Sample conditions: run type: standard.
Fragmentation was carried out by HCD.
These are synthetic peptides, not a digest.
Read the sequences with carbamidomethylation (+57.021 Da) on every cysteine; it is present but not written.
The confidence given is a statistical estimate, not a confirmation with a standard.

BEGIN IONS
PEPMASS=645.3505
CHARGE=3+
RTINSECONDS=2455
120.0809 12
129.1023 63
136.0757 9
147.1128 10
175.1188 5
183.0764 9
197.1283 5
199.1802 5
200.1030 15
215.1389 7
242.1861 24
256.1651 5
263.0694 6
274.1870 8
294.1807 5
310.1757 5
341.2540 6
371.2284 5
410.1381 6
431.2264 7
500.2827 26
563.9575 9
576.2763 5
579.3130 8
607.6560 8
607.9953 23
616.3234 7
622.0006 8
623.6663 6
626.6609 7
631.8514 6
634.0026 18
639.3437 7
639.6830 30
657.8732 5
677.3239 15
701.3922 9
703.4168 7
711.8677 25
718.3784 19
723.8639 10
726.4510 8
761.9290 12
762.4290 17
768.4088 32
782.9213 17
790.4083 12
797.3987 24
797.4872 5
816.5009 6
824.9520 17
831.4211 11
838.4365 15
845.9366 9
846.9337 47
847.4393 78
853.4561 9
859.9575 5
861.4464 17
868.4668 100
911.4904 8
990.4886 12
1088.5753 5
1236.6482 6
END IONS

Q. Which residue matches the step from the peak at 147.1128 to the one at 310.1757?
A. Between the peaks lies a gap of 163.0629, matching tyrosine (Y), for which the residue mass is 163.0633.

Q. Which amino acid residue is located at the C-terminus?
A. Lysine, i.e. K.

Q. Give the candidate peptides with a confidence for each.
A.
1. LKVFSGALQEALTEHYK | high, 99%

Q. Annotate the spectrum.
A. 847.4393 (y15++ isotope), 129.1023 (y1-H2O), 846.9337 (y15++), 242.1861 (b2), 797.3987 (y14++), 861.4464 (y7), 677.3239 (y5), 990.4886 (y8), 790.4083 (y6), 120.0809 (imm F), 723.8639 (y13++), 147.1128 (y1), 136.0757 (imm Y), 607.6560 (y16+++), 703.4168 (b7), 639.3437 (precursor-H2O+++), 616.3234 (y10++), 431.2264 (y7++), 341.2540 (b3), 816.5009 (b8), 576.2763 (y4), 310.1757 (y2)